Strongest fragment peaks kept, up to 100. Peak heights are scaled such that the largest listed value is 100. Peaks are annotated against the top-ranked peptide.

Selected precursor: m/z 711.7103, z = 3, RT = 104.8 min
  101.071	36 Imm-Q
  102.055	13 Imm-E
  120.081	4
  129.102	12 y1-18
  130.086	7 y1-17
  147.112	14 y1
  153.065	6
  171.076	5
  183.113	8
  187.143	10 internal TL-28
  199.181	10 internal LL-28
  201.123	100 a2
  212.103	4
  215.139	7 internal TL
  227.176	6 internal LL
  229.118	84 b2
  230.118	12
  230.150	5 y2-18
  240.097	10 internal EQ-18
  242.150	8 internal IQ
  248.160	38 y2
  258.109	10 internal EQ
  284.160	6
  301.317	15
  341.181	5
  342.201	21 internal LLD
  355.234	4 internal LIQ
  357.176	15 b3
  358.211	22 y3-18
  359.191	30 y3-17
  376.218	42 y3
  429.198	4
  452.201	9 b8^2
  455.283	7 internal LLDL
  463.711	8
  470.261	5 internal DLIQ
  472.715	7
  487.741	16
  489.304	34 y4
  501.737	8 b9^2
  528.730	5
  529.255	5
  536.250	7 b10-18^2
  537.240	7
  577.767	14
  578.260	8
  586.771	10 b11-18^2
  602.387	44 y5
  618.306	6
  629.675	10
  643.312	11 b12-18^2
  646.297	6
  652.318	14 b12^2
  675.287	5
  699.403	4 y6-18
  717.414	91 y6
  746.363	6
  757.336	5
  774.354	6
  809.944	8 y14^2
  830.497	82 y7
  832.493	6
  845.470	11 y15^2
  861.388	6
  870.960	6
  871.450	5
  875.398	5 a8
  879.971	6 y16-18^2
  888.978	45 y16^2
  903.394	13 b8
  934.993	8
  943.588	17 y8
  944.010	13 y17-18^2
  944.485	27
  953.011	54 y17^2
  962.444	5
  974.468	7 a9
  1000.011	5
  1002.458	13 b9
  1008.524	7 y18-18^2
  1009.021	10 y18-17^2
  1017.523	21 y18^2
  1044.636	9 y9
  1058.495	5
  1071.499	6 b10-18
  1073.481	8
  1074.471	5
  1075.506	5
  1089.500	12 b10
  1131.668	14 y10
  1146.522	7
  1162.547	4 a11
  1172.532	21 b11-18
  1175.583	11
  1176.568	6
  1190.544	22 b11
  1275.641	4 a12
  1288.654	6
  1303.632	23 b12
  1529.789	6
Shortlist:
1. VEQSAERCVSTLLDLIQTK (high)
PTMs: none
Precursor error: -2.6 ppm
Bond coverage: 16 of 18
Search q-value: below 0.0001
Order taken from the database: E6-C8

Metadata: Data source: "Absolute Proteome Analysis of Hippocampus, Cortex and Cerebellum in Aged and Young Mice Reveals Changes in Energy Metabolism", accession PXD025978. Material from Mus musculus was analysed. Recorded for this sample: strain: C57BL/10J; extract: SDS lysate, MED FASP LysC and trypsin digest. The enzyme used for digestion was trypsin. The spectra come from Q Exactive HF, and fragmentation was by HCD.